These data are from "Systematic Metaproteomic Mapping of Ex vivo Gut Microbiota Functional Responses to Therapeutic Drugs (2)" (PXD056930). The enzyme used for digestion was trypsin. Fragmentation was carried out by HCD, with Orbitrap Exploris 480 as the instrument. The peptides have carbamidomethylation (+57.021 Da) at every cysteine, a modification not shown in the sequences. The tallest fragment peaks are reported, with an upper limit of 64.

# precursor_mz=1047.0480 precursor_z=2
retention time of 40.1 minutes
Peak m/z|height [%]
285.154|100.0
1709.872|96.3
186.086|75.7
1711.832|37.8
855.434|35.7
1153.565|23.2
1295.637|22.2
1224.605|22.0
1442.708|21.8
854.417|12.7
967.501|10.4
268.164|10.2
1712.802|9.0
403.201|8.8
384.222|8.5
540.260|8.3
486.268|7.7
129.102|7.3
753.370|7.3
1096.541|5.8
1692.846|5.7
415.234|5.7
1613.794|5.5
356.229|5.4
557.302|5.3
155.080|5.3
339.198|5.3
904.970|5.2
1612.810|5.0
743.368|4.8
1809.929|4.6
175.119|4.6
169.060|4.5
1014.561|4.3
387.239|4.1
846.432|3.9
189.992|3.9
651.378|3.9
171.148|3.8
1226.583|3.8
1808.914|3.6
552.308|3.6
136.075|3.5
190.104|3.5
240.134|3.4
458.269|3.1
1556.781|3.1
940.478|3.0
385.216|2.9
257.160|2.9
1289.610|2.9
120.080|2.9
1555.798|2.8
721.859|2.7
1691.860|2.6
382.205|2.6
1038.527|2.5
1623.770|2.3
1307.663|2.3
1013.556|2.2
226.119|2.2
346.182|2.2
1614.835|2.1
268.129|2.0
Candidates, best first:
- GQVVPGLFAAGEITGGVHGGNR - very strong, 99%
Matched peaks:
285.154,b3
1709.872,y18
186.086,b2
855.434,y18²⁺
1153.565,y12
1295.637,y14
1224.605,y13
1442.708,y15
854.417,y9
967.501,y10
268.164,internal PGL
403.201,y4
384.222,b4
540.260,y5
486.268,internal PGLFA
753.370,y8
1096.541,y11
1692.846,y18-NH3
415.234,internal PGLF
356.229,a4
557.302,internal PGLFAA
155.080,internal PG
904.970,y19²⁺
1612.810,y17
175.119,y1
169.060,b2-NH3
846.432,y18-H2O²⁺
651.378,b7
257.160,a3
120.080,immonium F
1555.798,y16
721.859,y15²⁺
1691.860,y18-H2O
1038.527,precursor-NH3²⁺
346.182,y3
268.129,b3-NH3